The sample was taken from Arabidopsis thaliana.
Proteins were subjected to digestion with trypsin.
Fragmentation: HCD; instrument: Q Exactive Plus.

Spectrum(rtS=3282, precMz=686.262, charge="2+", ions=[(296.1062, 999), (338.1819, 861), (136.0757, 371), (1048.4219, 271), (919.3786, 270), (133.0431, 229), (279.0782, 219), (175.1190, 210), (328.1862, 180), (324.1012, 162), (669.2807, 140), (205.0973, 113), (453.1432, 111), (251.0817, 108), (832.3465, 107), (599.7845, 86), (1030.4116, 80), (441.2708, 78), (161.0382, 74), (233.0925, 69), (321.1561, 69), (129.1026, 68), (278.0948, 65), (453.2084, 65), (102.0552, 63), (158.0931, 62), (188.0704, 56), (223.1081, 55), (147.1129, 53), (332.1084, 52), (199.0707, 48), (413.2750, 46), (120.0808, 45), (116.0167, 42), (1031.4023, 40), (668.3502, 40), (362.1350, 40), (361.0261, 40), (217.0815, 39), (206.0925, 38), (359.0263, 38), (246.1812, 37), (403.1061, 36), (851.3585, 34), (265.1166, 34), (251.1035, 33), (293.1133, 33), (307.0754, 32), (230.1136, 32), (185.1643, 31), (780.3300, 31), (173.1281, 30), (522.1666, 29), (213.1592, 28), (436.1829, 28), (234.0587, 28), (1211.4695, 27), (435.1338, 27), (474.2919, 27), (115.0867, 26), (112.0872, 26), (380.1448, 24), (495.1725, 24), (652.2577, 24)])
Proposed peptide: C(+57.02)YESYSEDYR
Match confidence: 0.99
Not ruled out: nothing close
Mods: carbamidomethylation on C1
Formula: C58H78N14O23S
Calculated monoisotopic mass: 1370.5085 Da
Bonds covered: 7 of 9
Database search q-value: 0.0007
Peaks accounted for:
m/z 175.1190: y1
m/z 338.1819: y2
m/z 453.2084: y3
m/z 669.2807: y5
m/z 832.3465: y6
m/z 919.3786: y7
m/z 1048.4219: y8
m/z 324.1012: b2
m/z 453.1432: b3
m/z 158.0931: y1-NH3
m/z 321.1561: y2-NH3
m/z 436.1829: y3-NH3
m/z 652.2577: y5-NH3
m/z 1030.4116: y8-H2O
m/z 1031.4023: y8-NH3
m/z 435.1338: b3-H2O
m/z 522.1666: b4-H2O
m/z 133.0431: a1
m/z 296.1062: a2
m/z 199.0707: internal-ES-H2O
m/z 217.0815: internal-ES
m/z 223.1081: internal-SY-CO
m/z 233.0925: internal-SY-H2O
m/z 251.1035: internal-SY
m/z 265.1166: internal-YE-CO
m/z 293.1133: internal-YE
m/z 332.1084: internal-SED
m/z 362.1350: internal-YES-H2O
m/z 380.1448: internal-YES
m/z 495.1725: internal-YSED
m/z 102.0552: Imm-E
m/z 112.0872: Imm-R-NH3
m/z 136.0757: Imm-Y